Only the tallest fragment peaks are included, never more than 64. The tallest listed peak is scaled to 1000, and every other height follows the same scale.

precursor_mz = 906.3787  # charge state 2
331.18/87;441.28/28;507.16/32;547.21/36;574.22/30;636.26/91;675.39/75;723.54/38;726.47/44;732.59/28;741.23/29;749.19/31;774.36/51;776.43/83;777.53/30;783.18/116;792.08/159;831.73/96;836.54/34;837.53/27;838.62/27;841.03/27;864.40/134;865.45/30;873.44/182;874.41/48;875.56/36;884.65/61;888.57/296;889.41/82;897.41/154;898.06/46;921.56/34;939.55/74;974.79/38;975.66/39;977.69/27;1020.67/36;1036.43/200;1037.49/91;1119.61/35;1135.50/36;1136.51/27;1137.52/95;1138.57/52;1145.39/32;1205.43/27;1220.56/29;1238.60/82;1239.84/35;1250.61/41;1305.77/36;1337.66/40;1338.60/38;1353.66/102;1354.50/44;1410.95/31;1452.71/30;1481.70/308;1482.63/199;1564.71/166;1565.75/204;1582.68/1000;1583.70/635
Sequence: YYDHFFYTTDGATPN
Probability: 99%
Mods: none | Formula: C85H106N18O27 | Calculated monoisotopic mass: 1810.7475 Da | Error: -2.6 ppm | Intensity explained: 66% | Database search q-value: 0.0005 | Protein: Putative adenine deaminase YerA (yerA, O34909) | Taxon: Bacillus subtilis | Termini: one end was not made by the enzyme | Order not shown by the fragments: Y1-F5, G11-A12, P14-N15
Ion assignments: 331.18: y(3) +TPN | 574.22: y(6) +DGA | 675.39: y(7) +T | 776.43: y(8) +T | 939.55: y(9) +Y | 726.47: b(5) | 873.44: b(6) +F | 1036.43: b(7) +Y | 1137.52: b(8) +T | 1238.60: b(9) +T | 1353.66: b(10) +D | 1481.70: b(12) +GA | 1582.68: b(13) +T | 792.08: b(13)++ | 441.28: y(5)-H2O | 921.56: y(9)-H2O | 1119.61: b(8)-H2O | 1220.56: b(9)-H2O | 1564.71: b(13)-H2O | 897.41: precursor-H2O++ | 777.53: y(8) 13C | 874.41: b(6) 13C | 1037.49: b(7) 13C | 1138.57: b(8) 13C | 1354.50: b(10) 13C | 1482.63: b(12) 13C | 1583.70: b(13) 13C

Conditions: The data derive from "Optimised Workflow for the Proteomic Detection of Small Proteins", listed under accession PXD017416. Material from Bacillus subtilis subsp. subtilis str. 168 was analysed. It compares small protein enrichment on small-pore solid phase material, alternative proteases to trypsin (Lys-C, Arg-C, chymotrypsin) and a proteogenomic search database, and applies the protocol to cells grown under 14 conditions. Proteolysis was carried out with trypsin. Fragmentation mode: CID. Fragment m/z values are accurate only to about 0.5.